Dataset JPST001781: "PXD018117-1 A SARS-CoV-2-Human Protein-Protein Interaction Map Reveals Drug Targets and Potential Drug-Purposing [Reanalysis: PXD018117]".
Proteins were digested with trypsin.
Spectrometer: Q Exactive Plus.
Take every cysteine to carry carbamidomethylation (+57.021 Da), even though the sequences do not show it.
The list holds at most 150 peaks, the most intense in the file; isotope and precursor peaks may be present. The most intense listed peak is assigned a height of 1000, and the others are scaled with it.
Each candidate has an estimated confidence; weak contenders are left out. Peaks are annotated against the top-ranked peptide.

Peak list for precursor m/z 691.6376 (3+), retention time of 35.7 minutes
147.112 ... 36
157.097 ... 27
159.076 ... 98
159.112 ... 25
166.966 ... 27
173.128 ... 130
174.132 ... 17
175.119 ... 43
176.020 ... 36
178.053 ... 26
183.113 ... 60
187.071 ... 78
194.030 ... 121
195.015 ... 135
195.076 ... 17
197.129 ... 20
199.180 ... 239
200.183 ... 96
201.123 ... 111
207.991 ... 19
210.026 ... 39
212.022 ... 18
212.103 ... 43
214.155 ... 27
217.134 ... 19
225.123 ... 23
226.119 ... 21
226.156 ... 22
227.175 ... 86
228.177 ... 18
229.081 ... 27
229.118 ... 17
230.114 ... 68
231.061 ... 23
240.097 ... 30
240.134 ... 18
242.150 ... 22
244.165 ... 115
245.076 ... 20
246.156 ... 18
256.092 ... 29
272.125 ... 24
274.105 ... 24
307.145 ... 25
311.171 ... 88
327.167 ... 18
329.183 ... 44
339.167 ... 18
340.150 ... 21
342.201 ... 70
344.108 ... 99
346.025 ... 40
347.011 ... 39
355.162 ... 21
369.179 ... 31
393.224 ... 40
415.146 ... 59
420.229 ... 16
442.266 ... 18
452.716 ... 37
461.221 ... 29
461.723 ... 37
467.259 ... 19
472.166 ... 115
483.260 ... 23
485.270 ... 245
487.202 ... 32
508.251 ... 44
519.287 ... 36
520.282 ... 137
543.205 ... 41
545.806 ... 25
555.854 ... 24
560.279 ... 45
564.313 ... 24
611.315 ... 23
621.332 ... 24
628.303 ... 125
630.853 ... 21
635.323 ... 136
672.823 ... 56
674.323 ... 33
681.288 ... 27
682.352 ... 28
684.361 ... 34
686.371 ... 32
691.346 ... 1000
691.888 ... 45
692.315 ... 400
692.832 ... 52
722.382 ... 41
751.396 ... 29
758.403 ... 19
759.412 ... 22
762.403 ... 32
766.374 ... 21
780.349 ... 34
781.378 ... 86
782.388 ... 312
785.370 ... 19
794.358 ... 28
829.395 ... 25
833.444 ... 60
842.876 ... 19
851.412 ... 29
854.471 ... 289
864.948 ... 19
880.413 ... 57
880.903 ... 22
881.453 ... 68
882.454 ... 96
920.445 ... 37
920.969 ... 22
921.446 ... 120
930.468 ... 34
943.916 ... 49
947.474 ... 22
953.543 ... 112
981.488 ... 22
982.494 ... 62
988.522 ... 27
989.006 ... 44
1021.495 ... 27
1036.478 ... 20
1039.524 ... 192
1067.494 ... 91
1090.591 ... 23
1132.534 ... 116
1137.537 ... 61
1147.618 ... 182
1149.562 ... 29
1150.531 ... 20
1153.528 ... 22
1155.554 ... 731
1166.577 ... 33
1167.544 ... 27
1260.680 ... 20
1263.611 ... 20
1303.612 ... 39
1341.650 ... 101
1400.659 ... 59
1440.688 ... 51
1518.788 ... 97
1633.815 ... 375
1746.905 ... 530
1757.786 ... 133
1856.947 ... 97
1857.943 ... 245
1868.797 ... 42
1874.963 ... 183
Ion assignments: 175.119 (y1 +R), 393.224 (y3 +AF), 508.251 (y4 +D), 621.332 (y5 +L), 311.171 (y5^2), 722.382 (y6 +T), 851.412 (y7 +E), 1067.494 (y9 +SE), 1166.577 (y10 +V), 1303.612 (y11 +H), 1440.688 (y12 +H), 785.370 (y13^2 +E), 1757.786 (y15 +GM), 943.916 (y16^2 +E), 187.071 (b2 +DA), 1868.797 (y16-H2O), 159.076 (a2)
Potential peptides:
1. DAEGMEHHVSEETLDAFR	0.90
Elemental formula: C86H129N25O33S
Mass error: +0.2 ppm
Explained intensity: 8%
Bond coverage: 13 of 17
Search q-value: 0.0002